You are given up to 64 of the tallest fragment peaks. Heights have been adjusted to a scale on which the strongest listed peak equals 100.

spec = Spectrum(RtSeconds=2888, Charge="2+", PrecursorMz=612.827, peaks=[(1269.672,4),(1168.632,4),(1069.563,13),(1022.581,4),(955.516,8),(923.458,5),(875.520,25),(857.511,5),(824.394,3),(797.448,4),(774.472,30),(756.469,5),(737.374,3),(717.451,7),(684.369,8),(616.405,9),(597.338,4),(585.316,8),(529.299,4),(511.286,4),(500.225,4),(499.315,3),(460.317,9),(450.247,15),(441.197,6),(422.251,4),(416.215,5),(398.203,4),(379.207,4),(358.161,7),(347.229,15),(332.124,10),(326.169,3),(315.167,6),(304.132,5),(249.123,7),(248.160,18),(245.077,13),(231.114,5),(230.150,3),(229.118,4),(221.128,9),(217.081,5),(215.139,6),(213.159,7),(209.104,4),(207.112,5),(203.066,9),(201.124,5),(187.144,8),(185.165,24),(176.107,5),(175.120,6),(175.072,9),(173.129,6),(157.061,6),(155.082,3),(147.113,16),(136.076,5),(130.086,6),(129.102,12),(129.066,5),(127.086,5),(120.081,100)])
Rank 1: DSFTGTGVIVTK (prob. 0.99)
Modified residues: none | Elemental formula: C54H89N13O19 | Calculated monoisotopic mass: 1223.6398 Da | Matched intensity: 63% | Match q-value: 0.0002
Marked peaks:
m/z 147.11: y1 +K
m/z 248.16: y2 +T
m/z 347.23: y3 +V
m/z 460.32: y4 +I
m/z 616.41: y6 +GV
m/z 717.45: y7 +T
m/z 774.47: y8 +G
m/z 875.52: y9 +T
m/z 1022.58: y10 +F
m/z 203.07: b2 +DS
m/z 129.10: y1-H2O
m/z 130.09: y1-NH3
m/z 230.15: y2-H2O
m/z 756.47: y8-H2O
m/z 857.51: y9-H2O
m/z 332.12: b3-H2O
m/z 175.07: a2
m/z 173.13: internal VT-CO
m/z 185.17: internal VI-CO
m/z 201.12: internal VT
m/z 213.16: internal VI
m/z 221.13: internal FT-CO
m/z 231.11: internal FT-H2O
m/z 249.12: internal FT
m/z 315.17: internal GTGV
m/z 120.08: immonium F

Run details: Sample details: organism: Metallosphaera javensis; material: whole cells; treatment: none (host monoculture). Digestion: trypsin. Acquisition details: instrument Orbitrap Exploris 480, fragmentation HCD.